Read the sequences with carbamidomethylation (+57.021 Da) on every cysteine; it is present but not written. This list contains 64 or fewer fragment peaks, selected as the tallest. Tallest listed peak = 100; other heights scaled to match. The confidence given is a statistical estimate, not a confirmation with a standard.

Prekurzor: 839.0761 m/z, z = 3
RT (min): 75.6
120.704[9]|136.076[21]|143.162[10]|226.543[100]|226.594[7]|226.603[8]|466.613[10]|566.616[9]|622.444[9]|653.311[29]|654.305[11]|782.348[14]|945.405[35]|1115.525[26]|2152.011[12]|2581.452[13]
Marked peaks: 136.076 (Imm-Y), 226.603 (y3-NH3 2+), 653.311 (y5), 782.348 (y6), 945.405 (y7), 1115.525 (y9)
ID: AASMITIHNLGYQGIYEPSYMR (confidence 0.60); else something unlisted (confidence 0.40)

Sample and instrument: Sample from Fervidobacterium gondwanense DSM 13020. Sample details: strain: DSM 13020; genome: CP126501. Digestion was done with trypsin. MS instrument: Orbitrap Exploris 480.